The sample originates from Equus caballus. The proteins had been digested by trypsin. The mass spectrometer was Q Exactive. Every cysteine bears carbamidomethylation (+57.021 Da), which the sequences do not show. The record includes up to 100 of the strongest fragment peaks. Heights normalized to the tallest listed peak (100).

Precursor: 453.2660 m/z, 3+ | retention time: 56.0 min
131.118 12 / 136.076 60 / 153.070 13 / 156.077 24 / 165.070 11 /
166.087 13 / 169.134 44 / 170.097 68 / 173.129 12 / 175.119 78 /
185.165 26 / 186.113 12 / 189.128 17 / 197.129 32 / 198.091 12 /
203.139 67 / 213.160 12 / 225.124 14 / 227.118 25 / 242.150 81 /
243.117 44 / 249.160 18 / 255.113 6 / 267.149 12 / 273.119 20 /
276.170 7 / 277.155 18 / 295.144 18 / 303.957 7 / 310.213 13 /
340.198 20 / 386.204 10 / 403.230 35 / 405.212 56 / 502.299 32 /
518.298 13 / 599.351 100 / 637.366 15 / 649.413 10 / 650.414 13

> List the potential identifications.
LQYLQLPVLDR, probability 0.99

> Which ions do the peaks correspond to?
136.076 → immonium Y
169.134 → internal-PV-CO
175.119 → y1
185.165 → internal-VL-CO
197.129 → internal-PV
213.160 → internal-VL
225.124 → b2-NH3
242.150 → b2
249.160 → internal-YL-CO
273.119 → y2-NH3
277.155 → internal-YL
310.213 → internal-LPV
386.204 → y3-NH3
403.230 → y3
405.212 → b3
502.299 → y4
518.298 → b4
599.351 → y5

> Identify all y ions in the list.
y1, y3, y4 and y5.

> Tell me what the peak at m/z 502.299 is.
The peak at m/z 502.299 is the ion y4, which here means the last 4 residues (VLDR), charge 1+.

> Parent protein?
Complement factor D (A0A3Q2LBP6), residues 326 to 336.

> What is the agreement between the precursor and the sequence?
Taking 453.2661 as the calculated m/z, the error equals -0.3 ppm.